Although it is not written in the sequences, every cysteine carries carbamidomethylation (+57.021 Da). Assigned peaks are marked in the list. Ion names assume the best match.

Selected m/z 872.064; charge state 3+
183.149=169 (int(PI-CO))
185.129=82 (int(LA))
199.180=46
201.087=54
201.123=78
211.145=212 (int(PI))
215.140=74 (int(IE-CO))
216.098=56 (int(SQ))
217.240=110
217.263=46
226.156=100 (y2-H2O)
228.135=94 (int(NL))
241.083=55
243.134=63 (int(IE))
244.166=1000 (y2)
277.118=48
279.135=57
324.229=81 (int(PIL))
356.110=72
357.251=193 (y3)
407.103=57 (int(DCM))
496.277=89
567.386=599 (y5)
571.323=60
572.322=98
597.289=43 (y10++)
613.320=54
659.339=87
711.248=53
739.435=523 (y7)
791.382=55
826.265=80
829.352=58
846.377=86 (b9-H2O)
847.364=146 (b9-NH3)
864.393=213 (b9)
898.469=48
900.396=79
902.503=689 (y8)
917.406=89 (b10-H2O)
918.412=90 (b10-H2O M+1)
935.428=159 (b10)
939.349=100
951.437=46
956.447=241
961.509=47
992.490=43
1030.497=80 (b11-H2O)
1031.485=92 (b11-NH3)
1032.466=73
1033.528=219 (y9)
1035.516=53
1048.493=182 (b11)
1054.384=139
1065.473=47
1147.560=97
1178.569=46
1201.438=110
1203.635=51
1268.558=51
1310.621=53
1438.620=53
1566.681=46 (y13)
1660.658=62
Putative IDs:
1. GGSGSQYNLAIEEDCMYGDPILPK	90%
Chemical formula: C112H172N28O40S2
Theoretical neutral mass: 2613.1727 Da
Intensity explained: 67%
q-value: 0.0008
Organism: Danio rerio
Measured neutral mass: 2613.170 Da

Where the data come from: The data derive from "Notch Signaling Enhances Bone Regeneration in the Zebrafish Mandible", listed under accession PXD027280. Sample origin: Danio rerio. Experimental condition: material: regenerating mandible tissue. Enzymatic digestion was performed using trypsin. What were the spectra measured on? Q Exactive HF. Peaks come from MaxQuant's processed lists, in which most multiply charged fragments are given as 1+.